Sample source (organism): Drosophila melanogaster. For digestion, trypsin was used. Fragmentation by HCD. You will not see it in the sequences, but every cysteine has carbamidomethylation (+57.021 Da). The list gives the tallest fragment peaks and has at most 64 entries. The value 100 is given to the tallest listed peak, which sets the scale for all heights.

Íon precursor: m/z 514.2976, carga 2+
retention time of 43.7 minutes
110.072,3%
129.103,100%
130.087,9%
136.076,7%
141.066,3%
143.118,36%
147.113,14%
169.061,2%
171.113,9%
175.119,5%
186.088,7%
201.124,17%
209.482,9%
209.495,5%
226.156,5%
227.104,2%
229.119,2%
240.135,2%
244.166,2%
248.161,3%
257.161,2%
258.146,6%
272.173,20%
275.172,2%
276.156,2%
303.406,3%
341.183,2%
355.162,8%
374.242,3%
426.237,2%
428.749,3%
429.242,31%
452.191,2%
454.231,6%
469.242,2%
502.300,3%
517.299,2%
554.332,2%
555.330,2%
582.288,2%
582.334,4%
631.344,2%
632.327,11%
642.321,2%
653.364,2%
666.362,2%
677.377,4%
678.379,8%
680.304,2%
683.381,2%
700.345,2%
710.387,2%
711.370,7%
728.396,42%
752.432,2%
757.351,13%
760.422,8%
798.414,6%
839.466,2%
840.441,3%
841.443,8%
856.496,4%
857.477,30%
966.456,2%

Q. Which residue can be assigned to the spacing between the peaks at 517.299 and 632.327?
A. The peaks are 115.028 apart, matching aspartate (D) with residue mass 115.027.

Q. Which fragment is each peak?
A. 147.113 -> y1 | 276.156 -> y2 | 517.299 -> y4 | 632.327 -> y5 | 760.422 -> y6 | 857.477 -> y7 | 429.242 -> y7^2 | 171.113 -> b2 | 752.432 -> b7 | 129.103 -> y1-H2O | 130.087 -> y1-NH3 | 258.146 -> y2-H2O | 839.466 -> y7-H2O | 143.118 -> a2 | 341.183 -> int(PKD) | 469.242 -> int(PKDQ) | 711.370 -> int(PKDQIE)

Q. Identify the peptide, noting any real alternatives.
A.
1. AVPKDQIEK, 99%